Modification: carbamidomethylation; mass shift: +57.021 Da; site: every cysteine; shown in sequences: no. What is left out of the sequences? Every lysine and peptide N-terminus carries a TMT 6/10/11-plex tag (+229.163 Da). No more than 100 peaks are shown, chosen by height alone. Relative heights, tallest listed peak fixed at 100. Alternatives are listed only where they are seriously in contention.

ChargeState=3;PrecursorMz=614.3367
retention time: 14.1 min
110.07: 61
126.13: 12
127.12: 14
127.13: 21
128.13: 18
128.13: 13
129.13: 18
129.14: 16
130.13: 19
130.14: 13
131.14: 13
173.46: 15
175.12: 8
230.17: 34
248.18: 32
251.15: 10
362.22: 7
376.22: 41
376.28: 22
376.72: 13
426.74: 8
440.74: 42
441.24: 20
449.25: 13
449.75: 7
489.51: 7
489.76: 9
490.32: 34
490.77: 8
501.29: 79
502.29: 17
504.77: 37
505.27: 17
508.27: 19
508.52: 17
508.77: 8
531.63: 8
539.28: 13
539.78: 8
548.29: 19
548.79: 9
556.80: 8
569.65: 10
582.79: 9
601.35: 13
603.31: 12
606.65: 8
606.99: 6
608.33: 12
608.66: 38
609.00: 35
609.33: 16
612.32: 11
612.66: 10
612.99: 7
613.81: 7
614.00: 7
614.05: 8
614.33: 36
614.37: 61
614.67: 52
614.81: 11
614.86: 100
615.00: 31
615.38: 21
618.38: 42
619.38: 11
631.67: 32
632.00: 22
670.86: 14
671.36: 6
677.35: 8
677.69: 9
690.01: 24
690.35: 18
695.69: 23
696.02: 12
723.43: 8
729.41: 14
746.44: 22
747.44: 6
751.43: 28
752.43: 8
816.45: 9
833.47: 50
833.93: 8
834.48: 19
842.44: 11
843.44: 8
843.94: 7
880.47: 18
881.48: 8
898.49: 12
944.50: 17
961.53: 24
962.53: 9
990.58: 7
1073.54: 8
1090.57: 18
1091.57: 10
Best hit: GVDLHEQSQQNK (confident, 99%)
Elemental formula: C72[13C]8H131N21[15N]2O26; Calculated mass: 1839.9845 Da; Error: +2.1 ppm; Explained intensity: 60%; Bond coverage: 8 of 11; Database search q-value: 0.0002; Species: Homo sapiens; Measured neutral mass: 1839.988 Da; Stretches of unproven order: G1-D3, L4-H5
Fragment assignments: 110.07 imm(H), 126.13 tag reporter, 127.12 tag reporter, 127.13 tag reporter, 128.13 tag reporter, 128.13 tag reporter, 129.13 tag reporter, 129.14 tag reporter, 130.13 tag reporter, 130.14 tag reporter, 131.14 tag reporter, 230.17 intact tag, 251.15 int. LH, 376.22 b5++, 376.28 y1+, 376.72 b5++ isotope, 440.74 b6++, 441.24 b6++ isotope, 490.32 y2+, 501.29 b3+, 502.29 b3+ isotope, 504.77 b7++, 505.27 b7++ isotope, 539.28 b8-H2O++, 539.78 b8-H2O++ isotope, 548.29 b8++, 548.79 b8++ isotope, 601.35 y3-NH3+, 603.31 b9-H2O++, 608.33 precursor-H2O+++, 608.66 precursor-NH3+++, 609.00 precursor-NH3+++ isotope, 609.33 precursor-NH3+++ 2nd isotope, 612.32 b9++, 618.38 y3+, 619.38 y3+ isotope, 670.86 y9++, 671.36 y9++ isotope, 723.43 a5+, 729.41 y4-NH3+, 746.44 y4+, 747.44 y4+ isotope, 751.43 b5+, 752.43 b5+ isotope, 816.45 y5-NH3+, 833.47 y5+, 834.48 y5+ isotope, 880.47 b6+, 881.48 b6+ isotope, 944.50 y6-NH3+, 961.53 y6+, 962.53 y6+ isotope, 1073.54 y7-NH3+, 1090.57 y7+, 1091.57 y7+ isotope

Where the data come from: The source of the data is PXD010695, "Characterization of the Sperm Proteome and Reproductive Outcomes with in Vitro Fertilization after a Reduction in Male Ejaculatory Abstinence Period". The specimen is from Homo sapiens. Recorded for this sample: material: sperm from semen; clinical group: normal. The sample was digested using trypsin. MS/MS on Orbitrap Fusion, fragmentation by HCD.